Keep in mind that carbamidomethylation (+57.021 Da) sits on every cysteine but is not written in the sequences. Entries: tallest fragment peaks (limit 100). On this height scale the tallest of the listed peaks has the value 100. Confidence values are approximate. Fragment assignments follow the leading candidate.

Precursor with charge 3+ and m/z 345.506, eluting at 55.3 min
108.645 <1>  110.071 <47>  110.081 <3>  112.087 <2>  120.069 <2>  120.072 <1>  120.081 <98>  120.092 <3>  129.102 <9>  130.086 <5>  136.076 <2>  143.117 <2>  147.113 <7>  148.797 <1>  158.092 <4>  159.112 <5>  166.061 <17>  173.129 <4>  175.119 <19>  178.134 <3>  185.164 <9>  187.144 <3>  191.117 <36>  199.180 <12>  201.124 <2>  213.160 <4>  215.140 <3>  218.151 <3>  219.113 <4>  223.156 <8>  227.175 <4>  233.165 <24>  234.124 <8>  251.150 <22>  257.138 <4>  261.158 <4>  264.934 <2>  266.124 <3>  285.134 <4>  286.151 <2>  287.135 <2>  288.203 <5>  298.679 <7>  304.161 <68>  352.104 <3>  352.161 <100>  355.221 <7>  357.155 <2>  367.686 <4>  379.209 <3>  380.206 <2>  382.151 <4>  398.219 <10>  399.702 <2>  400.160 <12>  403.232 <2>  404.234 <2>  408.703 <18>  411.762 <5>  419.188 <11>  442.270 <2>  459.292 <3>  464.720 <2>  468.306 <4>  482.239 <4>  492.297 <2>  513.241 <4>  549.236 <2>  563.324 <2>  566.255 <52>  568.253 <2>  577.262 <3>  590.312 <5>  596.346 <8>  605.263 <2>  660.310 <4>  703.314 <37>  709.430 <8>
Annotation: 175.12 y1 +R; 304.16 y2 +E; 419.19 y3 +D; 566.26 y4 +F; 703.31 y5 +H; 352.16 y5^2+; 408.70 y6^2+ +I; 482.24 y7^2+ +F; 219.11 b2 +AF; 158.09 y1-NH3; 286.15 y2-H2O; 287.14 y2-NH3; 399.70 y6-H2O^2+; 191.12 a2; 223.16 internal-IH-CO; 233.17 internal-FI-CO; 251.15 internal-IH; 257.14 internal-HF-CO; 261.16 internal-FI; 285.13 internal-HF; 398.22 internal-FIH; 400.16 internal-HFD; 513.24 internal-IHFD; 110.07 immonium H; 112.09 immonium R-NH3; 120.08 immonium F
Sequence: AFIHFDER (almost certain)
Modified residues: none; Molecular formula: C48H67N13O13; Monoisotopic mass: 1033.4981 Da; Matched intensity: 74%; Specificity: one end was not made by the enzyme; Residues whose order the peaks leave open: none

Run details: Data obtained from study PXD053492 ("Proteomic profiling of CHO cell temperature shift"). The sample derives from Cricetulus griseus. Cells were lysed in RIPA buffer with sonication, then digested with trypsin by semi-automated SP3. Peptides were separated by nano C18 reversed-phase LC with a 150 min gradient and analysed by Orbitrap DDA (top 20 HCD) in positive mode. The sample: strain: CHO-K1 (monoclonal antibody producing); material: cells; medium: SFM-II; treatment: temperature shift to 31 °C. Enzyme: trypsin. Fragment spectra were generated by HCD and measured on Orbitrap Eclipse.